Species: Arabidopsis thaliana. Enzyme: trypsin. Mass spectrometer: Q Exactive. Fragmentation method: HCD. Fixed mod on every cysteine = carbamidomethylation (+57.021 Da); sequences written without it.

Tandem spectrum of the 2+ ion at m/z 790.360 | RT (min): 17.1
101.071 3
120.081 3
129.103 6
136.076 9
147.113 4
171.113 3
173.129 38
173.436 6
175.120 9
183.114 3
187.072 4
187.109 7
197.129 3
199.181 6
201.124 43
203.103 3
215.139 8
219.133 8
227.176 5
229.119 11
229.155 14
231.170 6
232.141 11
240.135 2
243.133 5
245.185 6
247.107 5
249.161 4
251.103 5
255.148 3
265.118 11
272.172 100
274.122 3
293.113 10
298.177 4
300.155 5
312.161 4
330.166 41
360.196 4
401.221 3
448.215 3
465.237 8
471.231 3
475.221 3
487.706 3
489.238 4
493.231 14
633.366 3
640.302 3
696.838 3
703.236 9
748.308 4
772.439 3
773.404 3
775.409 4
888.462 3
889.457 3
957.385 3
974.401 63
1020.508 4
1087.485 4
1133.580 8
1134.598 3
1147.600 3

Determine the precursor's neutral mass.
1578.705 Da [(m/z − 1.00728) × 2].

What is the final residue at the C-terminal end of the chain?
Arginine, symbol R.

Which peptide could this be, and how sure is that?
TVEYIPENSCDPR
Chance of being right: 99%

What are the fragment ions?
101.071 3 unassigned
120.081 3 unassigned
129.103 6 unassigned
136.076 9 Y immonium
147.113 4 unassigned
171.113 3 unassigned
173.129 38 a2
173.436 6 unassigned
175.120 9 y1
183.114 3 b2-18
187.072 4 unassigned
187.109 7 unassigned
197.129 3 unassigned
199.181 6 unassigned
201.124 43 b2
203.103 3 unassigned
215.139 8 unassigned
219.133 8 unassigned
227.176 5 unassigned
229.119 11 internal VE
229.155 14 unassigned
231.170 6 unassigned
232.141 11 unassigned
240.135 2 unassigned
243.133 5 unassigned
245.185 6 unassigned
247.107 5 unassigned
249.161 4 unassigned
251.103 5 unassigned
255.148 3 y2-17
265.118 11 internal EY-28
272.172 100 y2
274.122 3 unassigned
293.113 10 internal EY
298.177 4 unassigned
300.155 5 unassigned
312.161 4 unassigned
330.166 41 b3
360.196 4 unassigned
401.221 3 unassigned
448.215 3 unassigned
465.237 8 a4
471.231 3 unassigned
475.221 3 b4-18
487.706 3 y8^2+
489.238 4 unassigned
493.231 14 b4
633.366 3 unassigned
640.302 3 unassigned
696.838 3 unassigned
703.236 9 internal PENSCD
748.308 4 y6
772.439 3 unassigned
773.404 3 unassigned
775.409 4 unassigned
888.462 3 unassigned
889.457 3 unassigned
957.385 3 unassigned
974.401 63 y8
1020.508 4 unassigned
1087.485 4 y9
1133.580 8 unassigned
1134.598 3 unassigned
1147.600 3 unassigned

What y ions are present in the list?
y1, y2, y6, y8 and y9.

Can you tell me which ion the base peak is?
The peak at m/z 272.172 comes from y2, that is, the last 2 residues (PR), charge 1+.

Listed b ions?
b2, b3 and b4.

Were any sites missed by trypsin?
No, none.